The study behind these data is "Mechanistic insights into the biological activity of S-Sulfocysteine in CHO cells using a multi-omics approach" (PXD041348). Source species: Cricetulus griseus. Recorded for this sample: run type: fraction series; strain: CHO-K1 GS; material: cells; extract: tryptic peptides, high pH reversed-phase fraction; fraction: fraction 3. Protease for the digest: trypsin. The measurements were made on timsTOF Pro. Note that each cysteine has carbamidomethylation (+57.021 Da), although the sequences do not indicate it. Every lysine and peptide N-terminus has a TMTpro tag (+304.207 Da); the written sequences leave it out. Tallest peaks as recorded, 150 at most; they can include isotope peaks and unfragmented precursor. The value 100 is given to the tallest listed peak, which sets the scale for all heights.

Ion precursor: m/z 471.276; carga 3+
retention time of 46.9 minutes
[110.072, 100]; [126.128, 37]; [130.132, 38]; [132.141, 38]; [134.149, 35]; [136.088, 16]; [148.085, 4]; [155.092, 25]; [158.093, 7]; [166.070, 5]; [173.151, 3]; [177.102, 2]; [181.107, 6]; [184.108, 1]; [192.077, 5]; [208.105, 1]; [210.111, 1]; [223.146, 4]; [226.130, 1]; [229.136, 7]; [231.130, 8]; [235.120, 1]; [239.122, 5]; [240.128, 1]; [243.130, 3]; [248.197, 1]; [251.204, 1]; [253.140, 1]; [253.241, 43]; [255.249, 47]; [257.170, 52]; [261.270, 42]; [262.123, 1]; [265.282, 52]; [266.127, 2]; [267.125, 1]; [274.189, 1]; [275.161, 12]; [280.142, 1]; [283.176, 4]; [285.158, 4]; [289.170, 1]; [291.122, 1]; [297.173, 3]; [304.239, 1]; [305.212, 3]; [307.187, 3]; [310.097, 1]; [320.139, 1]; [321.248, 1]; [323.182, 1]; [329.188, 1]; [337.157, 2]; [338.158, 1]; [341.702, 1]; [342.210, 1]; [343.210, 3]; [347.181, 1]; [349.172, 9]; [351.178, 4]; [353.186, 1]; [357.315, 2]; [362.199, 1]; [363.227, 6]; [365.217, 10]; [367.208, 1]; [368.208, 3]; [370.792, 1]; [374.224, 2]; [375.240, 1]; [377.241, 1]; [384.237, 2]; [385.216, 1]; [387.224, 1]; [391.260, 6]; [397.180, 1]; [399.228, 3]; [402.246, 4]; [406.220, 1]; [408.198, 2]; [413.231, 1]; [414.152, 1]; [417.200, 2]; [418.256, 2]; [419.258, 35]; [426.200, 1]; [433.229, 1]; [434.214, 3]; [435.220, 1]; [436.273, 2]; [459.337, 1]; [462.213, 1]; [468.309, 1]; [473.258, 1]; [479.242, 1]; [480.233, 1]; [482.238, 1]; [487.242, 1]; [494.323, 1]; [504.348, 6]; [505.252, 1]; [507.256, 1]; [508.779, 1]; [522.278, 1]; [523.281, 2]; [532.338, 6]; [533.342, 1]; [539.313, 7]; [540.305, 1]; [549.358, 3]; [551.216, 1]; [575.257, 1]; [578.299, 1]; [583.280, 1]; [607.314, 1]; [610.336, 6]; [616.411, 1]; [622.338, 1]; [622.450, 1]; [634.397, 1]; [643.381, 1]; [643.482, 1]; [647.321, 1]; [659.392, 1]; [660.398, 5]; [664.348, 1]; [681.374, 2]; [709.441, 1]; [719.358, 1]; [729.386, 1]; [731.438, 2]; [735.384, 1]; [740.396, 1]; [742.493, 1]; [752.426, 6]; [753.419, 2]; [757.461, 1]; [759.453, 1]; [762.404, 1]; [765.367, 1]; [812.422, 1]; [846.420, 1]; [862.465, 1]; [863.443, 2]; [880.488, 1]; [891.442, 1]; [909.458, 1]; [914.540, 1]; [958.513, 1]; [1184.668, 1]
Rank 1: NIQAAAHQVR
Confidence: confident
Mods: only the fixed ones
Theoretical neutral mass: 1410.8016 Da
Intensity explained: 44%
Bonds covered: 8 of 9
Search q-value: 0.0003
Neutral mass: 1410.806 Da
Order taken from the database: V9-R10
Peak assignments: 274.19 -> y2 +VR; 402.25 -> y3 +Q; 539.31 -> y4 +H; 610.34 -> y5 +A; 681.37 -> y6 +A; 752.43 -> y7 +A; 880.49 -> y8 +Q; 419.26 -> b1 +N; 532.34 -> b2 +I; 660.40 -> b3 +Q; 731.44 -> b4 +A; 158.09 -> y1-NH3; 384.24 -> y3-H2O; 385.22 -> y3-NH3; 522.28 -> y4-NH3; 664.35 -> y6-NH3; 735.38 -> y7-NH3; 863.44 -> y8-NH3; 643.38 -> b3-NH3; 391.26 -> a1; 504.35 -> a2; 280.14 -> internal-AAH; 351.18 -> internal-AAAH; 408.20 -> internal-AAHQ; 110.07 -> H immonium; 305.21 -> intact tag; 126.13 -> reporter; 130.13 -> reporter; 132.14 -> reporter; 134.15 -> reporter; 533.34 -> b2 M+1